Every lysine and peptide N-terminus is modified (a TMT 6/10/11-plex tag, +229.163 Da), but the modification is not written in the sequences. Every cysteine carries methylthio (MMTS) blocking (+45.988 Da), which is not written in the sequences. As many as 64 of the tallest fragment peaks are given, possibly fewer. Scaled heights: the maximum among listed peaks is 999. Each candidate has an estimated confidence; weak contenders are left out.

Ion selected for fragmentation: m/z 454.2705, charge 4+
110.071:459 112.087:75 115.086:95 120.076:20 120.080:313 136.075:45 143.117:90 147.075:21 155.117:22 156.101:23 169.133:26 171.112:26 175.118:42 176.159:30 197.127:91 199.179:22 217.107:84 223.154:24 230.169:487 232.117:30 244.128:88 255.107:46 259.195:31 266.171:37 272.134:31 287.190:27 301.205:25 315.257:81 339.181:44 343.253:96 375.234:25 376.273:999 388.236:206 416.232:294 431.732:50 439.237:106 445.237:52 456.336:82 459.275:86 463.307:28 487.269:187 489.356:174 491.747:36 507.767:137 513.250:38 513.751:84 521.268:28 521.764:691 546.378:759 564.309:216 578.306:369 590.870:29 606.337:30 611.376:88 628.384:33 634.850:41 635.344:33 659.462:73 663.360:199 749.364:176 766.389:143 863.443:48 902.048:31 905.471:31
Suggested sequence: GEAFDRHLLGLK - 0.99
Mods: only the fixed ones
Calculated mass: 1813.0616 Da
Explained intensity: 72%
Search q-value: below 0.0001
Neutral mass: 1813.053 Da
Peak assignments:
y1	376.27
y2	489.36
y3	546.38
y4	659.46
y8++	590.87
b1	287.19
b2	416.23
b3	487.27
b5	749.36
b6	905.47
b7++	521.76
b8++	578.31
b9++	634.85
b10++	663.36
b7-NH3++	513.25
a1	259.20
a2	388.24
a3	459.28
internal LG-CO	143.12
internal LG	171.11
internal DR	272.13
imm H	110.07
imm R-NH3	112.09
imm F	120.08
tag ion	230.17

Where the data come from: Organisms in this study: Mus musculus and Rattus norvegicus. Proteins were digested with trypsin. Recorded on Q Exactive HF.